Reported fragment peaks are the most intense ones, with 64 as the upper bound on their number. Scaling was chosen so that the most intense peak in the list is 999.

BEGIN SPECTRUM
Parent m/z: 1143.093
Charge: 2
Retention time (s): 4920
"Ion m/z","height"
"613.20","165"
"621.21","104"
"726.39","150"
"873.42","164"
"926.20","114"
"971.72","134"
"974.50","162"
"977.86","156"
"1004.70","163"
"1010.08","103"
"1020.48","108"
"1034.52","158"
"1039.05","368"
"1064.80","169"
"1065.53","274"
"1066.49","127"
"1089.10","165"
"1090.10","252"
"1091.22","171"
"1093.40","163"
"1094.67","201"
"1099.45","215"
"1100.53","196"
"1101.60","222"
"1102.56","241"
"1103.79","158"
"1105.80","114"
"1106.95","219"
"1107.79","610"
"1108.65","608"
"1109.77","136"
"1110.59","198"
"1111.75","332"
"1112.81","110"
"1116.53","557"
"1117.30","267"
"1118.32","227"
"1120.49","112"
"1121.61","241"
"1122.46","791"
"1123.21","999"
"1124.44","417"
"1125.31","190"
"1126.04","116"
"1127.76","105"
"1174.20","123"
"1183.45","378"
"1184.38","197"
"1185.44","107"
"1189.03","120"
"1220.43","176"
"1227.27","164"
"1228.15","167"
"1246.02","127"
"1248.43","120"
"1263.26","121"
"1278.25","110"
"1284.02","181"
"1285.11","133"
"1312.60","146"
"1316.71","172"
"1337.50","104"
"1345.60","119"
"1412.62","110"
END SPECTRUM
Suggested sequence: [Carbamidomethyl]-DIVEVLFTQPNVELNQQNK
Confidence: 35%
Not ruled out: none of these (65%)
Observed mass: 2284.171 Da
Fragment ions:
- 613.20: b5
- 726.39: b6
- 873.42: y7 or b7
- 974.50: b8
- 1102.56: b9
- 1183.45: y10
- 1184.38: y10 isotope
- 1412.62: y12 or b12

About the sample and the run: Peptides were produced with trypsin as the protease. For these spectra the fragmentation method was CID. Expect fragment mass errors of up to 0.5 m/z.